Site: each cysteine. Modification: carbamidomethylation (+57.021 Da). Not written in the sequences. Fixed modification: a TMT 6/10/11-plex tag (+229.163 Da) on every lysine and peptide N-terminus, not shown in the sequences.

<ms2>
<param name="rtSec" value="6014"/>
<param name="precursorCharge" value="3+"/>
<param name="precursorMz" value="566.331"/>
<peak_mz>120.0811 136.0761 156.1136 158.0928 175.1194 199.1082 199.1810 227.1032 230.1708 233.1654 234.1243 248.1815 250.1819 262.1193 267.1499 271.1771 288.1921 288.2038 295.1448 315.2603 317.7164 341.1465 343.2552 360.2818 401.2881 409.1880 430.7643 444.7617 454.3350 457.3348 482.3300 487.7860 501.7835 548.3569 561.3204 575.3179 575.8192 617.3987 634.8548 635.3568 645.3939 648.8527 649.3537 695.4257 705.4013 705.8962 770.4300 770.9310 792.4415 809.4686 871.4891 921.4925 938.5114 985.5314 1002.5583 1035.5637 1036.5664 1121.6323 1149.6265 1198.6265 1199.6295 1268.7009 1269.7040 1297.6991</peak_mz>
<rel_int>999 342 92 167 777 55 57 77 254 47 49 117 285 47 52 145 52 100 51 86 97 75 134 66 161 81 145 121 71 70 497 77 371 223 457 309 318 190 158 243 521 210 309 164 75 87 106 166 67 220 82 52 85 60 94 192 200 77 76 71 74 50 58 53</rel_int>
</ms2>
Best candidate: IRYPENFFLLR, 99%
Calculated mass: 1695.9664 Da | Explained intensity: 77% | Bonds covered: 10 of 10 | Taxon: Mus musculus | Precursor neutral mass: 1695.971 Da
Ions assigned: 120.08 imm(F), 175.12 y1, 645.39 b3-NH3, 482.33 b2-NH3, 501.78 b6++, 136.08 imm(Y), 575.82 b7++ M+1, 575.32 b7++, 649.35 b8++ M+1, 250.18 b2++, 230.17 tag ion, 548.36 y4, 809.47 y6, 648.85 b8++, 1036.57 y8 M+1, 1035.56 y8, 158.09 y1-NH3, 695.43 y5, 401.29 y3, 271.18 y2-NH3, 343.26 b1, 444.76 b5++, 288.20 y2, 1002.56 b6, 315.26 a1, 938.51 y7, 871.49 b5-NH3, 409.19 NFF internal, 227.10 PE internal, 1121.63 a7, 1149.63 b7, 705.40 b9++, 341.15 PEN internal, 1199.63 y9 M+1, 1198.63 y9, 792.44 y6-NH3, 985.53 b6-NH3, 199.11 PE-CO internal, 267.15 FF-CO internal, 921.49 y7-NH3, 295.14 FF internal, 234.12 NF-CO internal, 262.12 NF internal

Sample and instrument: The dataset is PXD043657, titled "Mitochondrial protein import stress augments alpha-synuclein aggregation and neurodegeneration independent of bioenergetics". The sample was taken from Mus musculus. Conditions of this sample: material: spinal cord, Triton X-100 insoluble fraction; extract: 0.5% Triton X-100 insoluble fraction. The protease here was trypsin. Spectrometer: Orbitrap Fusion Lumos.